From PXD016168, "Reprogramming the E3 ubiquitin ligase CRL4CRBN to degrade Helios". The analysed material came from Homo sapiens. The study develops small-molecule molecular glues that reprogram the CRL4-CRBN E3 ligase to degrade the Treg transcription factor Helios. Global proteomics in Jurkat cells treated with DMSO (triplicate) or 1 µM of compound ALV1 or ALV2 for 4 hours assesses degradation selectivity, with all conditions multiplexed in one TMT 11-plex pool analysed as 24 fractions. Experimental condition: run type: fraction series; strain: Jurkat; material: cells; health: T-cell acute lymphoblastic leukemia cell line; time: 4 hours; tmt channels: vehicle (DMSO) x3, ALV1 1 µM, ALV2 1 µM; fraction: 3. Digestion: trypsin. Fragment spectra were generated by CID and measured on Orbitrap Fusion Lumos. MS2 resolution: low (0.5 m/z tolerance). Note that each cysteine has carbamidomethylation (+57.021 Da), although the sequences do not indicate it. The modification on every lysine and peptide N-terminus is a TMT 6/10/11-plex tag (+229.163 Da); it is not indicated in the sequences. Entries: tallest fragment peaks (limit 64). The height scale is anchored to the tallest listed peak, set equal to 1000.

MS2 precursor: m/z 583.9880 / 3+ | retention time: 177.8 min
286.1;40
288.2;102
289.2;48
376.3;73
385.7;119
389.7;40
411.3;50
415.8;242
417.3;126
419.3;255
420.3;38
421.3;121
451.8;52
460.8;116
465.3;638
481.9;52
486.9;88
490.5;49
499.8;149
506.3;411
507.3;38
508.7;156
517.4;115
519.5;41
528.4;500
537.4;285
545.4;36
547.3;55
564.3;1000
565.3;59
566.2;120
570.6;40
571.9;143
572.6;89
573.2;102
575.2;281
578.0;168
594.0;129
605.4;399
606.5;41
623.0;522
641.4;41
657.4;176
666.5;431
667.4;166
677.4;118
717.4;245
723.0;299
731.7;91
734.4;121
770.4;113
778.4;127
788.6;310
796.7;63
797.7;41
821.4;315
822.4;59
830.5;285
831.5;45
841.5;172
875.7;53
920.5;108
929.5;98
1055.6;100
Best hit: QMDIIVSEVSMIR - near certain, 99%
Mods: only the fixed ones; Formula: C72[13C]4H133N18[15N]O23S2; Monoisotopic mass: 1748.9368 Da; Matched intensity: 63%; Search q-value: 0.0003; Observed mass: 1748.942 Da; Residues whose order the peaks leave open: Q1-I4
Fragment annotation: 288.2 y2; 419.3 y3; 506.3 y4; 605.4 y5; 734.4 y6; 821.4 y7; 411.3 y7^2; 920.5 y8; 460.8 y8^2; 517.4 y9^2; 717.4 b4; 830.5 b5; 929.5 b6; 465.3 b6^2; 573.2 b8^2; 623.0 b9^2; 666.5 b10^2; 731.7 b11^2; 788.6 b12^2; 451.8 y8-H2O^2; 499.8 b7-H2O^2; 564.3 b8-H2O^2; 657.4 b10-H2O^2; 723.0 b11-H2O^2; 578.0 precursor-H2O^3; 420.3 y3+i; 507.3 y4+i; 606.5 y5+i; 822.4 y7+i; 831.5 b5+i